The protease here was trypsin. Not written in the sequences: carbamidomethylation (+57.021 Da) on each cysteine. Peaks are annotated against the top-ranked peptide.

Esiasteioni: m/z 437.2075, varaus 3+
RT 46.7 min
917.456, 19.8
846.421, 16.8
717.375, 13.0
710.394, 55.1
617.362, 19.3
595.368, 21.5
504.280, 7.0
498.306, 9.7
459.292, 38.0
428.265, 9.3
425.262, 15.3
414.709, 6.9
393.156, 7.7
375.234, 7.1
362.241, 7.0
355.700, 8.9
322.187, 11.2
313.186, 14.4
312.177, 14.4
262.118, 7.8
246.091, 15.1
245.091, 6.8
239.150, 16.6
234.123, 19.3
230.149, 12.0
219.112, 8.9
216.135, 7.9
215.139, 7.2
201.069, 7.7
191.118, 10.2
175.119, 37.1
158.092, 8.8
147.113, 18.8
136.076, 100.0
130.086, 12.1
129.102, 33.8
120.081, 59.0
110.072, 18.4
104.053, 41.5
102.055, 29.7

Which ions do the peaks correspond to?
147.11 y1
362.24 y3
459.29 y4
230.15 y4(2+)
717.38 y6
846.42 y7
917.46 y8
246.09 b2
393.16 b3
129.10 y1-H2O
130.09 y1-NH3
414.71 y7-H2O(2+)
313.19 PSK internal
102.06 E immonium
104.05 M immonium
120.08 F immonium

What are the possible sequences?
{"MNFAEEEPSKK": "confident"}

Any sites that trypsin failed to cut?
1, on the C-terminal side of K10.

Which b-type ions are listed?
b2 and b3.

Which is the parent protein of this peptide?
Glutamyl aminopeptidase (Enpep, P16406), residues 1 to 11.

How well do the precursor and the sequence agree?
A theoretical m/z of 437.2079 puts the error at -1.0 ppm.